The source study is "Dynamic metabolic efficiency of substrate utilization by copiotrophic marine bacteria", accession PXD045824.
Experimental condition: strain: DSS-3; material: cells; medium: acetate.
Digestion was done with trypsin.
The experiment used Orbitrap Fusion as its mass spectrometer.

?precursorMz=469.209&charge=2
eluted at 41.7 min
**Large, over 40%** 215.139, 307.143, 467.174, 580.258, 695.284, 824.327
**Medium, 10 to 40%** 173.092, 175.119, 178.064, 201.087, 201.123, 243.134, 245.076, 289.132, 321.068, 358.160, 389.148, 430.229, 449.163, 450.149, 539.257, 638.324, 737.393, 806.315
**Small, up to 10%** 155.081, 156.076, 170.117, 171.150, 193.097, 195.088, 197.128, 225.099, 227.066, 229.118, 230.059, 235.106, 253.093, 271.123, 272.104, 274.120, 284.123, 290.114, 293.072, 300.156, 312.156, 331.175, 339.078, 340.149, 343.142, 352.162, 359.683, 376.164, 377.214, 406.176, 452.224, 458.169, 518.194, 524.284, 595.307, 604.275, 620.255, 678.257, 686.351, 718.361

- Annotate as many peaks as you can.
  307.14 [y2+]; 467.17 [y3+]; 580.26 [y4+]; 695.28 [y5+]; 824.33 [y6+]; 243.13 [b2+]; 358.16 [b3+]; 289.13 [y2-H2O+]; 290.11 [y2-NH3+]; 449.16 [y3-H2O+]; 450.15 [y3-NH3+]; 678.26 [y5-NH3+]; 806.32 [y6-H2O+]; 340.15 [b3-H2O+]; 215.14 [a2+]; 201.12 [internal DI-CO]; 227.07 [internal ED-H2O]; 229.12 [internal DI]; 245.08 [internal ED]; 274.12 [internal IC[Carbamidomethyl]]; 293.07 [internal C[Carbamidomethyl]C[Carbamidomethyl]-CO]; 321.07 [internal C[Carbamidomethyl]C[Carbamidomethyl]]; 389.15 [internal DIC[Carbamidomethyl]]; 518.19 [internal EDIC[Carbamidomethyl]]

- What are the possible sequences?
  IEDIC[Carbamidomethyl]C[Carbamidomethyl]K (0.99)

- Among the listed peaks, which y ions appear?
  y2, y3, y4, y5 and y6.

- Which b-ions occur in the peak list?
  b2 and b3.